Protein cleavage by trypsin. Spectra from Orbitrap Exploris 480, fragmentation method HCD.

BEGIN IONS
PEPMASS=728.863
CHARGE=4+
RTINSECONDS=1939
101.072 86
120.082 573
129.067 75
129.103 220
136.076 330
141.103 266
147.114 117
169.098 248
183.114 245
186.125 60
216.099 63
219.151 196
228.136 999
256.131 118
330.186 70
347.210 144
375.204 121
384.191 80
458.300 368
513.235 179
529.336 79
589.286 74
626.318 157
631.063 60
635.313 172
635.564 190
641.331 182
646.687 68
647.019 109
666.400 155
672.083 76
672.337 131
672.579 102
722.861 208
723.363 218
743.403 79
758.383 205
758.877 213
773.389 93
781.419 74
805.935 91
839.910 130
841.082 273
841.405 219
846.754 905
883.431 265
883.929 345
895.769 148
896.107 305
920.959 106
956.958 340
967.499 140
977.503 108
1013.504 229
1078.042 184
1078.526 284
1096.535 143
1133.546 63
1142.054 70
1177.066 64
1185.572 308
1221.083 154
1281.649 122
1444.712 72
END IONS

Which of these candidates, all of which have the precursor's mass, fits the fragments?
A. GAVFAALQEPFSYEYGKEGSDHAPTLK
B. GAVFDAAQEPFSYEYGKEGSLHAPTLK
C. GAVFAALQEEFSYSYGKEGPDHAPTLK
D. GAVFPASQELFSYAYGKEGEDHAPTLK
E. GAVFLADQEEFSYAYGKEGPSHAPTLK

D

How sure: 99%
Ion assignments:
mz,ion
147.114,y(1)
458.300,y(4)
529.336,y(5)
666.400,y(6)
781.419,y(7)
967.499,y(9)
1096.535,y(10)
1281.649,y(12)
641.331,y(12)++
1444.712,y(13)
722.861,y(13)++
839.910,y(15)++
883.431,y(16)++
589.286,y(16)+++
956.958,y(17)++
1013.504,y(18)++
1078.042,y(19)++
1142.054,y(20)++
1185.572,y(21)++
1221.083,y(22)++
846.754,y(23)+++
895.769,y(24)+++
672.083,y(24)++++
129.067,b(2)
228.136,b(3)
375.204,b(4)
758.383,b(8)
129.103,y(1)-H2O
1078.526,y(10)-H2O
1133.546,y(20)-NH3++
1177.066,y(21)-NH3++
101.072,a(2)
347.210,a(4)
141.103,internal PA-CO
169.098,internal PA
186.125,internal GK
216.099,internal SQ
256.131,internal PAS
384.191,internal PASQ
513.235,internal PASQE
626.318,internal PASQEL
120.082,Imm-F
136.076,Imm-Y
672.337,y(24)++++ isotope
723.363,y(13)++ isotope
883.929,y(16)++ isotope
896.107,y(24)+++ isotope